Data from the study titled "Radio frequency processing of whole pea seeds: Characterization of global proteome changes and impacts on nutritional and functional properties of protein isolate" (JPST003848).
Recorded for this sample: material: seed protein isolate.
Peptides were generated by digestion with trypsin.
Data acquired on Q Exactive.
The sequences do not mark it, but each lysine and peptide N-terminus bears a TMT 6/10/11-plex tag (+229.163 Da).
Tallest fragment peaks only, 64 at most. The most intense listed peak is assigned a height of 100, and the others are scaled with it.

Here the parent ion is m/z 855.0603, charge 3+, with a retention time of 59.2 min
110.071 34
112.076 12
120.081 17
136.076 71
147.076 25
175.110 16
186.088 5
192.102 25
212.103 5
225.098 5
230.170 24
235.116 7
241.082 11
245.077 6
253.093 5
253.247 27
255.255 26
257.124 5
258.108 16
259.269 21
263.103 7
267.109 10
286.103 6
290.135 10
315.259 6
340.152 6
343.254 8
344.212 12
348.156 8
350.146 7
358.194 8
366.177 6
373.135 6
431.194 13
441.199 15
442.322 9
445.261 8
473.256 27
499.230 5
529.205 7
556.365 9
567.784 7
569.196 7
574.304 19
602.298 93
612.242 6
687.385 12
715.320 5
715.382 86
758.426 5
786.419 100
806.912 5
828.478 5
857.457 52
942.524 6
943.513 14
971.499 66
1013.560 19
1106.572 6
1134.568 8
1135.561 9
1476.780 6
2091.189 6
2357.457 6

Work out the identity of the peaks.
147.076,y1+ +Q
344.212,b1+ +N
473.256,b2+ +E
602.298,b3+ +E
715.382,b4+ +L
786.419,b5+ +A
857.457,b6+ +A
971.499,b7+ +N
1134.568,b8+ +Y
806.912,b12++
258.108,y2-H2O+
373.135,y3-H2O+
445.261,a2+
574.304,a3+
687.385,a4+
758.426,a5+
1106.572,a8+
186.088,int. AN
225.098,int. DH-CO
245.077,int. DE
253.093,int. DH
257.124,int. AAN
263.103,int. FD
267.109,int. HE
366.177,int. LDH
529.205,int. HEFD
110.071,imm. H
120.081,imm. F
136.076,imm. Y
230.170,whole tag
1135.561,b8+ isotope

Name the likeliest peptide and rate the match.
1. NEELAANYLLDHM[Oxidation]HEFDEQ 99%

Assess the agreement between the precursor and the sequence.
Against the calculated m/z of 855.0585, the error is +2.1 ppm.

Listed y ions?
y1.